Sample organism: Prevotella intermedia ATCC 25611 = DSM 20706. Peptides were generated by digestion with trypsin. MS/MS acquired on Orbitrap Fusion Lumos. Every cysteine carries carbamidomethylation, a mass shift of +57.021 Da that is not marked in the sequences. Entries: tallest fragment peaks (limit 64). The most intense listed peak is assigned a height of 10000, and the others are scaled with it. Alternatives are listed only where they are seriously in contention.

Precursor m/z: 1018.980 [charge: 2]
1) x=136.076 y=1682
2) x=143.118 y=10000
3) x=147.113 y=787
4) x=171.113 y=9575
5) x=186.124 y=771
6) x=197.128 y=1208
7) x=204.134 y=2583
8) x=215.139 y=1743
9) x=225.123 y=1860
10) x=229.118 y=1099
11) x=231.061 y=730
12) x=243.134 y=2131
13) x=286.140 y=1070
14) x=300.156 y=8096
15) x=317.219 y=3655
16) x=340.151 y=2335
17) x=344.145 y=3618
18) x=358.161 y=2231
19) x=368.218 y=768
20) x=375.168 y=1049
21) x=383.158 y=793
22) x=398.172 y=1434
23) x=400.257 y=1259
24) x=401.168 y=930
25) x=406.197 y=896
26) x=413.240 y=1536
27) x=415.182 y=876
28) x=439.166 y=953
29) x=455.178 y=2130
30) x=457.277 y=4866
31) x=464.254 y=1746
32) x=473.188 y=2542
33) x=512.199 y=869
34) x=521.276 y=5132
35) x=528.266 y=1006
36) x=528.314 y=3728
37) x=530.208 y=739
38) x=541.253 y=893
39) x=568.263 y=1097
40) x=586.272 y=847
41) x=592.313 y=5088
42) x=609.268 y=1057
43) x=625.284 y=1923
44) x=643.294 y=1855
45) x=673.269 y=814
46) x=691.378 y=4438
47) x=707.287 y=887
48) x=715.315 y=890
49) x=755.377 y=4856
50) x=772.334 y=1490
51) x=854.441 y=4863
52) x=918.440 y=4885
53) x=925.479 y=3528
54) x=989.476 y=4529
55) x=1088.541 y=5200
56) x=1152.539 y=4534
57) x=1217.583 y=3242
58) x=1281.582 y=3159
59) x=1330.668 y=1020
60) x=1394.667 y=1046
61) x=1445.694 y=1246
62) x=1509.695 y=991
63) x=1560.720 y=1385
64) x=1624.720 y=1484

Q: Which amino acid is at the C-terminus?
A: K (lysine).

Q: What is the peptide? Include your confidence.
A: GIELDDLEYAYYAGM(+15.99)LGK, probability 0.99

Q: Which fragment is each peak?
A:
ion	m/z
a2	143.118
b2	171.113
b3	300.156
y10-CH4SO	1088.541
y5	521.276
y6	592.313
y8	918.440
y5-CH4SO	457.277
y8-CH4SO	854.441
y7	755.377
y10	1152.539
y9	989.476
y7-CH4SO	691.378
y6-CH4SO	528.314
y3	317.219
internal LDD	344.145
y9-CH4SO	925.479
y11-CH4SO	1217.583
y11	1281.582
y2	204.134
internal ELDD	473.188
internal ELD-H2O	340.151
internal ELD	358.161
internal IE	243.134
b6-H2O	625.284
internal IE-H2O	225.123
b6	643.294
y4	464.254
internal IE-CO	215.139
immonium Y	136.076
b4	413.240
y14	1624.720
internal YAY	398.172
y14-CH4SO	1560.720
y4-CH4SO	400.257
y13-CH4SO	1445.694
internal LD	229.118
y10-NH3 2+	568.263
internal GM(+15.99)LG	375.168
y12	1394.667
y12-CH4SO	1330.668
b5	528.266
y13	1509.695
internal YAGM(+15.99)	439.166
internal LEY	406.197
y1	147.113
y2-H2O	186.124
internal DD	231.061

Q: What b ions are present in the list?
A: b2, b3, b4, b5 and b6.

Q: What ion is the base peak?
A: Peak at m/z 143.118, assigned a2: the first 2 residues (GI), charge 1+, minus CO.

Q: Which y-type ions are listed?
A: y1, y2, y3, y4, y5, y6, y7, y8, y9, y10, y11, y12, y13 and y14.

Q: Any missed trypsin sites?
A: Missed sites: 0.